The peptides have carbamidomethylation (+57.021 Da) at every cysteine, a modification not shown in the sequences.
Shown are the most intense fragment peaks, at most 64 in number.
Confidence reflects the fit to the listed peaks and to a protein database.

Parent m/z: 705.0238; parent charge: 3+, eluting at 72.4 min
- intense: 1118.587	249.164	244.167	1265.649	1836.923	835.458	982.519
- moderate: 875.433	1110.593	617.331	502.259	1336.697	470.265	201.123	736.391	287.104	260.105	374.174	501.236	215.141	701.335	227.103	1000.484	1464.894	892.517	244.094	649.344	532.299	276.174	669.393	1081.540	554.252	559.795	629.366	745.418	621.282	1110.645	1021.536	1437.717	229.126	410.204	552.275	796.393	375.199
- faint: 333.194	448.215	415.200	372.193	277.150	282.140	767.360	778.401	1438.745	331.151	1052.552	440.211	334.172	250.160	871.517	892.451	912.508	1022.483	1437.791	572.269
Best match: LYGGGDLTAFPEFKFPEPK (99%)
Modifications: none
Share of listed intensity explained: 47%
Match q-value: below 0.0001
Stretches of unproven order: D6-L7, E12-F13, P16-E17, P18-K19
Labelled peaks:
| m/z | ion |
|---|---|
| 227.103 | internal PE |
| 244.167 | y2 |
| 249.164 | a2 |
| 277.150 | b2 |
| 334.172 | b3 |
| 448.215 | b5 |
| 470.265 | y4 |
| 502.259 | y8-H2O++ |
| 552.275 | internal EFKF |
| 559.795 | y9++ |
| 617.331 | y5 |
| 745.418 | y6 |
| 1000.484 | y18++ |
| 1021.536 | y8 |
| 1118.587 | y9 |
| 1265.649 | y10 |
| 1336.697 | y11 |
| 1437.717 | y12 |
| 1836.923 | y17 |

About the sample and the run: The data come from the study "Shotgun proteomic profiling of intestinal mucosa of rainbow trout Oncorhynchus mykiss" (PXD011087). The sample derives from Oncorhynchus mykiss. Conditions of this sample: material: posterior intestinal mucosa; treatment: Yersinia ruckeri biotype 2 (A7959-11) bath exposure; time: 3 days post exposure; extract: FASP tryptic digest. For digestion, trypsin was used. Spectra from TripleTOF 5600.